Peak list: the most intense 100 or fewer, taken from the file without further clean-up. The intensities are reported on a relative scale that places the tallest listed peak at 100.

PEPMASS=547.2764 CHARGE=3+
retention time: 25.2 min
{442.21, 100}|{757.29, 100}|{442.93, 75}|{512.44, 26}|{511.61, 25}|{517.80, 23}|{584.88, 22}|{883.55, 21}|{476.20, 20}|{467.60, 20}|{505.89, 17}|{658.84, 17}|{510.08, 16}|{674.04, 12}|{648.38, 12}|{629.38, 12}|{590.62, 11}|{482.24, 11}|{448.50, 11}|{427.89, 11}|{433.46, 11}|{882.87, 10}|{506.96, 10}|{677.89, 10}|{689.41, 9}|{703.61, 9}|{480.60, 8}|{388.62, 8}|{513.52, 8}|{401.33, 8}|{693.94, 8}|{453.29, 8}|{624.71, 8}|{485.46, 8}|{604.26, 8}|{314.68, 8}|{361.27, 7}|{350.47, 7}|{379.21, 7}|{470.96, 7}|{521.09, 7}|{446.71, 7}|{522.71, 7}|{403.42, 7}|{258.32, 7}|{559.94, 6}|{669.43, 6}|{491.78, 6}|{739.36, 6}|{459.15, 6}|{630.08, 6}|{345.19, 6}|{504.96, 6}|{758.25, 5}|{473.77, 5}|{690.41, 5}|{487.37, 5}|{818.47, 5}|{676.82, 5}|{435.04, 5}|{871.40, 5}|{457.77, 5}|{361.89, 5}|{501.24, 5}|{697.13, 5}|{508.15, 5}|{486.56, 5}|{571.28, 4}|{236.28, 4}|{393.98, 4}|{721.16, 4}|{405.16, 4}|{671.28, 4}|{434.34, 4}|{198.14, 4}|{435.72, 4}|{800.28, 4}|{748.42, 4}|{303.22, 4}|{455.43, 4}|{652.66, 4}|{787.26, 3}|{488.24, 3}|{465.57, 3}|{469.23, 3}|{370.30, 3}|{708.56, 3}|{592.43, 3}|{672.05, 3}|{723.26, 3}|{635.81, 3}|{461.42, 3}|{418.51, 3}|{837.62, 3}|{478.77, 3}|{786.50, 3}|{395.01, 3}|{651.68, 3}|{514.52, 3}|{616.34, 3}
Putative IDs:
  KASGPSTQPPPSSDGAR (99%)
Modifications: none
Calculated mass: 1638.7962 Da
Precursor error: +6.8 ppm
Share of listed intensity explained: 31%
Bonds covered: 5 of 16
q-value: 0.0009
Protein match: Inactive phospholipid phosphatase 7 (Plpp7, Q91WB2)
Protein positions: 41-57
Protein's organism: Mus musculus
Assignments: y3 303.22, y4-NH3 401.33, b9++ 427.89, y9-H2O++ 433.46, y9++ 442.21, b10++ 476.20, b7 629.38, y7 689.41, y7 M+1 690.41, b8 757.29, b8 M+1 758.25, y8 786.50, y9 883.55

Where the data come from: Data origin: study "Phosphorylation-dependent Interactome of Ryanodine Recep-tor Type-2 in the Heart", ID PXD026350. Organism: Mus musculus. Sample conditions: material: heart ventricle lysate. Digestion protease: trypsin. For these measurements the instrument was LTQ Orbitrap Discovery and fragmentation was done by CID. MS2 resolution: low (0.5 m/z tolerance).